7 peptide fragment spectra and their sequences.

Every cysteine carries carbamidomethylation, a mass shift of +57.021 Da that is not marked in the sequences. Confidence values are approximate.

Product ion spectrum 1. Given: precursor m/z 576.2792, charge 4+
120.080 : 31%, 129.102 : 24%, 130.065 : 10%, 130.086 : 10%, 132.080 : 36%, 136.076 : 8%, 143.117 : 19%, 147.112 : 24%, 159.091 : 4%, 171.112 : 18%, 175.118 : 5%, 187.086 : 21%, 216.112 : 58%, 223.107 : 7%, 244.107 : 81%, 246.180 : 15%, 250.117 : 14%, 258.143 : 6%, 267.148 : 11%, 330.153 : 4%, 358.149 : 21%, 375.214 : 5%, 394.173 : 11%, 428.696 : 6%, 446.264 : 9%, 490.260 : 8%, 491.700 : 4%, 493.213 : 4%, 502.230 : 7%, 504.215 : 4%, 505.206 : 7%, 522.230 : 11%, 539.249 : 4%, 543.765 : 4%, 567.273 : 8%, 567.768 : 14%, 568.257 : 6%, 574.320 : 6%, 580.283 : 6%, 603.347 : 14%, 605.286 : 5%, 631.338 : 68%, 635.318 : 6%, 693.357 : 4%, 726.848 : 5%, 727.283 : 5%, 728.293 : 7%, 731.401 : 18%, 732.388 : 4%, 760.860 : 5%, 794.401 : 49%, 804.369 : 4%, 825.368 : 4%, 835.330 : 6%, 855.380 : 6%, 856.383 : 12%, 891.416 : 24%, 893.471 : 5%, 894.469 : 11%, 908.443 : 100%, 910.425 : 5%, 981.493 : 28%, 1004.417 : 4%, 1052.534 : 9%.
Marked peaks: 147.11 (y1); 394.17 (y3); 522.23 (y4); 635.32 (y5); 605.29 (b12++); 129.10 (y1-H2O); 130.09 (y1-NH3); 504.22 (y4-H2O); 505.21 (y4-NH3); 760.86 (b15-H2O++)
Candidate peptides:
  GTIANDKGEHVSIESEIQSCK [probable]

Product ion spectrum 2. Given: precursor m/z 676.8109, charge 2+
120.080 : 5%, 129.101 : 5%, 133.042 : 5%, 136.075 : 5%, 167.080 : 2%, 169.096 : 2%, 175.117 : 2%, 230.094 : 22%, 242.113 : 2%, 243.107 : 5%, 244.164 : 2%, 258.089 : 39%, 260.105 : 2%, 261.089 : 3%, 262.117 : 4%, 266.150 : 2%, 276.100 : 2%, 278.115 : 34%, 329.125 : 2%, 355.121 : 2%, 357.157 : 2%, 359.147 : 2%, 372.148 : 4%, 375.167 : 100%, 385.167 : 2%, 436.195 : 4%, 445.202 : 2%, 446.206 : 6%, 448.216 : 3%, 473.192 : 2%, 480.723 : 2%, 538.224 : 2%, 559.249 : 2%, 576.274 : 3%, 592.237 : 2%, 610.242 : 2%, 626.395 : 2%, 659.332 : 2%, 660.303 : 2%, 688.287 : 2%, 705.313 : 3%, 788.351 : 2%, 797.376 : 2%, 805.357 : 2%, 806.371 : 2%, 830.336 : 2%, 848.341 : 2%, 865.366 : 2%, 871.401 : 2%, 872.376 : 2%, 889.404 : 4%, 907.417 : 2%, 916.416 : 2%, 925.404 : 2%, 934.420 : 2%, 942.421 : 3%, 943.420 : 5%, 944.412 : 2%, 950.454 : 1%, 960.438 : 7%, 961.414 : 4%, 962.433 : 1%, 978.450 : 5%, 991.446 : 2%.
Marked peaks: 278.12 (y2); 375.17 (y3); 446.21 (y4); 448.22 (b4); 576.27 (b5); 705.31 (b6); 806.37 (b7); 907.42 (b8); 978.45 (b9); 260.11 (y2-H2O); 357.16 (y3-H2O); 559.25 (b5-NH3); 688.29 (b6-NH3); 788.35 (b7-H2O); 889.40 (b8-H2O); 960.44 (b9-H2O); 961.41 (b9-NH3); 950.45 (a9); 169.10 (AP internal); 230.09 (PC-CO internal); 243.11 (NQ internal); 258.09 (PC internal); 329.13 (APC internal); 372.15 (NQE internal); 133.04 (immonium C(cam)); 136.08 (immonium Y)
Candidate peptides:
  YGINQETTAPCV [secure]

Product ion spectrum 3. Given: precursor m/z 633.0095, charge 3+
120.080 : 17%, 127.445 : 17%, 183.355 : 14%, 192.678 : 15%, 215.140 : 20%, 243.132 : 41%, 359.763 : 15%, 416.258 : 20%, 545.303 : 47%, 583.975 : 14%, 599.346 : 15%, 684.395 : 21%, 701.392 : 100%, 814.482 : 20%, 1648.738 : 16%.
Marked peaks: 416.26 (y4); 545.30 (y5); 701.39 (y7); 814.48 (y8); 243.13 (b2); 684.40 (b6); 215.14 (a2)
Candidate peptides:
  IETLNIGNNNLGVEGIAR [probable]

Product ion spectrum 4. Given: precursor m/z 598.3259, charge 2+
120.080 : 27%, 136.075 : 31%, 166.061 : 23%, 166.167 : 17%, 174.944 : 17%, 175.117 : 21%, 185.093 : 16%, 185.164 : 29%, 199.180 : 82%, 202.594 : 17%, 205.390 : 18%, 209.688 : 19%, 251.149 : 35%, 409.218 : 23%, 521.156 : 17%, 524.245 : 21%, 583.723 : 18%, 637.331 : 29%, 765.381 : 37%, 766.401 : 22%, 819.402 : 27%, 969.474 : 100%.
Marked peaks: 175.12 (y1); 409.22 (y3); 524.25 (y4); 637.33 (y5); 765.38 (y6); 969.47 (y8); 199.18 (a2); 120.08 (immonium F)
Candidate peptides:
  LLGFQIDSFR [secure]

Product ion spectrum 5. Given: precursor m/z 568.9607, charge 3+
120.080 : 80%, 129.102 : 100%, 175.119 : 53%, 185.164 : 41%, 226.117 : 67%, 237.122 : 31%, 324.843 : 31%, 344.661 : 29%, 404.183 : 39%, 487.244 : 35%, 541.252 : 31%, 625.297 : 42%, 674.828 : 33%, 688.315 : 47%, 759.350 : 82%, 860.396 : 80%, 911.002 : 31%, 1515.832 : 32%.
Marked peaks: 175.12 (y1); 404.18 (y3); 541.25 (y4); 688.32 (y5); 344.66 (y5++); 759.35 (y6); 860.40 (y7); 487.24 (y8++); 625.30 (y10++); 674.83 (y11++); 226.12 (b2-H2O); 120.08 (immonium F)
Candidate peptides:
  DKLVEFLTAFHNDR [secure]

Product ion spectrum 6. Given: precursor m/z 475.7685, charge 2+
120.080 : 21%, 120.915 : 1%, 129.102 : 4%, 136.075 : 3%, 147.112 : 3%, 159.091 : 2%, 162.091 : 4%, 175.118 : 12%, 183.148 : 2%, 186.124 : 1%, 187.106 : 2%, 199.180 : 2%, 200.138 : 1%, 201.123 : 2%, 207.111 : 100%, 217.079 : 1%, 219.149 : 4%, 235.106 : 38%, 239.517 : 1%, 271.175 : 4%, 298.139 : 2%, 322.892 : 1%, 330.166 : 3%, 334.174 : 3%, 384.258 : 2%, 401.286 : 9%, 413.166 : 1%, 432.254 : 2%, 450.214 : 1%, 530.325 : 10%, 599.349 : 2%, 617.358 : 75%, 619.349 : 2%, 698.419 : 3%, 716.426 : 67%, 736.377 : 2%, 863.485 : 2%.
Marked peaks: 175.12 (y1); 401.29 (y3); 530.33 (y4); 617.36 (y5); 716.43 (y6); 863.49 (y7); 432.25 (y7++); 235.11 (b2); 334.17 (b3); 271.18 (y2-NH3); 384.26 (y3-NH3); 599.35 (y5-H2O); 698.42 (y6-H2O); 207.11 (a2); 187.11 (VS internal); 217.08 (SE internal); 330.17 (SEI internal); 120.08 (immonium F)
Candidate peptides:
  SFVSEIIR [secure]

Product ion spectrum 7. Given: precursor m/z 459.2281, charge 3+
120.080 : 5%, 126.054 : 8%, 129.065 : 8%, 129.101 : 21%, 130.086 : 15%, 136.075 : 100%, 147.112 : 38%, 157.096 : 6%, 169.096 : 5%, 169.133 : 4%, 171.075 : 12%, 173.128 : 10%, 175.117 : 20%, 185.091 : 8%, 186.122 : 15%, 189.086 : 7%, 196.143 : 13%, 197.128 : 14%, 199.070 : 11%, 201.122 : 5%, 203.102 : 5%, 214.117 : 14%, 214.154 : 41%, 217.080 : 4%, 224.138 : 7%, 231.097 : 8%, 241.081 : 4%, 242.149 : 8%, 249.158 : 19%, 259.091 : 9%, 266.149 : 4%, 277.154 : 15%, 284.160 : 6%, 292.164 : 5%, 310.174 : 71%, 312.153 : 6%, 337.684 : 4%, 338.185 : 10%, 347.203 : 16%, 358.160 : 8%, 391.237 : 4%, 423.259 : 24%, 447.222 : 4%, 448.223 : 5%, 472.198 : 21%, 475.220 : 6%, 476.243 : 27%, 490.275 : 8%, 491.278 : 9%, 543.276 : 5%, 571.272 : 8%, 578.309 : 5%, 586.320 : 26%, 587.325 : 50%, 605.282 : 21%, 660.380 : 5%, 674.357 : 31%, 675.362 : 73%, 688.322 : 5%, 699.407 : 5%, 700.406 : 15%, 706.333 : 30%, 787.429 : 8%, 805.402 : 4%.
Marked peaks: 175.12 (y1); 347.20 (y3); 476.24 (y4); 605.28 (y5); 706.33 (y6); 805.40 (y7); 214.12 (b2); 472.20 (b4); 571.27 (b5); 688.32 (y6-H2O); 186.12 (a2); 543.28 (a5)
Candidate peptides:
  NVEEVVTEETAR [secure]

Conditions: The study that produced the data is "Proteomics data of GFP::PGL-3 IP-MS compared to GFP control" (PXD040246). Sample origin: Caenorhabditis elegans. Experimental condition: material: embryos; treatment: heat stress (26 °C); extract: GFP-Trap immunoprecipitation. The peptides result from digestion with trypsin. Acquisition: HCD on Orbitrap Exploris 480.